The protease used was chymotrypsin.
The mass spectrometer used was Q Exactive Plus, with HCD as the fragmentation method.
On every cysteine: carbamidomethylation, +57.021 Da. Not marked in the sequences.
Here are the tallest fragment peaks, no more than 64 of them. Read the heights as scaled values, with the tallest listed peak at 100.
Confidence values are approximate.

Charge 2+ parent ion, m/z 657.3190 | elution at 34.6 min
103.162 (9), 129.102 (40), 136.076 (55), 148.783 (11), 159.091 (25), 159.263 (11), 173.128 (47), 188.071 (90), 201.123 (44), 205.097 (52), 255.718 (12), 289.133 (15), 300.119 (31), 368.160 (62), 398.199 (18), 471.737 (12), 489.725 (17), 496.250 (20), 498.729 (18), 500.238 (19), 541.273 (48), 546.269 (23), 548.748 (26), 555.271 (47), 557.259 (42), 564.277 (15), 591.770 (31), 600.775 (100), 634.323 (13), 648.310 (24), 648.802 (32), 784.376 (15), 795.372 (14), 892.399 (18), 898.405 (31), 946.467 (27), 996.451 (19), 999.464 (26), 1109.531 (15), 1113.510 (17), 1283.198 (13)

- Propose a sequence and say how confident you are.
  {"LSNTNCKKYW": "99%"}

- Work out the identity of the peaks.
  136.076 is immonium Y, 159.091 is immonium W, 173.128 is a2, 201.123 is b2, 205.097 is y1, 289.133 is int. CK, 368.160 is y2, 398.199 is b4-H2O, 496.250 is y3, 500.238 is y7++, 546.269 is b9-H2O++, 548.748 is y8-NH3++, 555.271 is b9++, 557.259 is y8++, 591.770 is y9-H2O++, 600.775 is y9++, 648.310 is prec-H2O++, 648.802 is prec-NH3++, 784.376 is y5, 946.467 is b8, 999.464 is y7, 1109.531 is b9, 1113.510 is y8

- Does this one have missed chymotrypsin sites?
  Missed sites: 2, after L1 and Y9.

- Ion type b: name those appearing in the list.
  b2, b8 and b9.